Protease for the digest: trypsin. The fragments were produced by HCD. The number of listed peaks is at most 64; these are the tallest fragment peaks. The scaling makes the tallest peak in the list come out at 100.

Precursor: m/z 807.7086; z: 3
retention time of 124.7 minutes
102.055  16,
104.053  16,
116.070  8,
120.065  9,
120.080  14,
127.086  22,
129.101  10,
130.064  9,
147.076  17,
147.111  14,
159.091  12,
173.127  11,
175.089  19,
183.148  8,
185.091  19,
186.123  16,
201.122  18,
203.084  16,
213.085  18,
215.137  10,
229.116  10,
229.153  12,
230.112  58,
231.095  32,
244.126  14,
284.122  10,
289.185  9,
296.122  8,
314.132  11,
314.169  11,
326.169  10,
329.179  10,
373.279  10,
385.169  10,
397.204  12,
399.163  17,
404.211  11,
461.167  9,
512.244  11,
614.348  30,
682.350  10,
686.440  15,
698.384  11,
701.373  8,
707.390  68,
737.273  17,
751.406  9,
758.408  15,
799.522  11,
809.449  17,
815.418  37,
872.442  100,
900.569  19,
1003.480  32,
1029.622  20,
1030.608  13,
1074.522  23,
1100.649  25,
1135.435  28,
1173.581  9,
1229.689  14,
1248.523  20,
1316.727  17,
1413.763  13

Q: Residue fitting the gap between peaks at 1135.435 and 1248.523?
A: It works out to 113.088, which fits leucine or isoleucine (L/I) (residue mass 113.084).

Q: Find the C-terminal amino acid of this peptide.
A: K, that is, lysine.

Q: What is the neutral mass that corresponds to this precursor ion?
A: M = (m/z − 1.00728) × 3 = 2420.104 Da.

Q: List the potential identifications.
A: AMEEFEPDWIVAMGGGSPIDAAK
Reliability: firm
Runners-up: none

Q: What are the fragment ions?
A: 147.11 is y1, 289.19 is y3, 404.21 is y4, 614.35 is y6, 701.37 is y7, 758.41 is y8, 815.42 is y9, 872.44 is y10, 1003.48 is y11, 1074.52 is y12, 1173.58 is y13, 203.08 is b2, 461.17 is b4, 737.27 is b6, 1135.44 is b9, 1248.52 is b10, 129.10 is y1-H2O, 201.12 is y2-NH3, 175.09 is a2, 185.09 is SP internal, 213.09 is PD internal, 229.12 is ID internal, 326.17 is PID internal, 397.20 is PIDA internal, 399.16 is PDW internal, 512.24 is PDWI internal, 682.35 is PDWIVA internal, 102.06 is immonium E, 104.05 is immonium M, 120.08 is immonium F, 159.09 is immonium W
Probable second peptide in the scan: ISPSEAETIAEILLK, charge 2, m/z 807.45; its peaks: 373.28 is y3, 686.44 is y6, 799.52 is y7, 900.57 is y8, 1100.65 is y10, 1229.69 is y11, 1316.73 is y12